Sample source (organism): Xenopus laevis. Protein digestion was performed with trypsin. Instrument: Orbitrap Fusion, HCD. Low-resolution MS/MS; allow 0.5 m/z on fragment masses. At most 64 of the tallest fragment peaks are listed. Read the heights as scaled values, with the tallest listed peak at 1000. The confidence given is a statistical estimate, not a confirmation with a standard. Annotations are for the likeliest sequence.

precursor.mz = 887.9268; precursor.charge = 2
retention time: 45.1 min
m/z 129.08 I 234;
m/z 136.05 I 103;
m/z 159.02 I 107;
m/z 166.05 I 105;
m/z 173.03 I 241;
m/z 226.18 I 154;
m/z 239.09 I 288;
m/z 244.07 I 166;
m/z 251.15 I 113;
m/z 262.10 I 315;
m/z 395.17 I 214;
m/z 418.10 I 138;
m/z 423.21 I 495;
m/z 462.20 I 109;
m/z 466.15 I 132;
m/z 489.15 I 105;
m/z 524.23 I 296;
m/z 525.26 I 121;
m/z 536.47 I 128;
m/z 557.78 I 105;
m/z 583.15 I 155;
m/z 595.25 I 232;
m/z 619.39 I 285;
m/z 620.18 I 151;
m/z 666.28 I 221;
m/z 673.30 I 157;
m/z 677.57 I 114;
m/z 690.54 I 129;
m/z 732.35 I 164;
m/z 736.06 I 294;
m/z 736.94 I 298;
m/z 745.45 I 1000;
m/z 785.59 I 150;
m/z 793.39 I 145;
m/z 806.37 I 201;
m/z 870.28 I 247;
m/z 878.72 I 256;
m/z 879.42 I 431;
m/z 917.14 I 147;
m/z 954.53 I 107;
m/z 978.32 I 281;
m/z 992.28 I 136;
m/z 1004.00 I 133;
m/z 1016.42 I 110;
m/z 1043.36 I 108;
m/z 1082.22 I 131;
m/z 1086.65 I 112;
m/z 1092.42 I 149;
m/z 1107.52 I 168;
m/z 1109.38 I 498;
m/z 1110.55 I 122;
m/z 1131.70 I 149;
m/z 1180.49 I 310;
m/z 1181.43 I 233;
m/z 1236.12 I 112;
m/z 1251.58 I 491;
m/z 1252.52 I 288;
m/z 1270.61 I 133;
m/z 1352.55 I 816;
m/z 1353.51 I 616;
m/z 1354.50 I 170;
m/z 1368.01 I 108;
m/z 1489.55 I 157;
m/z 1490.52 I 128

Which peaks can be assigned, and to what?
- y15^2, 745.45
- y14, 1352.55
- y14 isotope, 1353.51
- y11, 1109.38
- b4, 423.21
- y13, 1251.58
- y2, 262.10
- y12, 1180.49
- b5, 524.23
- y7, 619.39
- y10, 978.32
- parent-18^2, 878.72
- b2, 173.03
- y1-18, 129.08
- y12 isotope, 1181.43
- b6, 595.25
- b7, 666.28
- a4, 395.17
- y2-18, 244.07
- y8, 732.35
- y15, 1489.55
- y11-17, 1092.42
- y4, 418.10
- b13, 1270.61
- y15 isotope, 1490.52
- y11 isotope, 1110.55
- b5 isotope, 525.26
- b10, 1043.36

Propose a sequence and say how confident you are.
#1 TAIHTAAMDMLGGSGVDK [very high]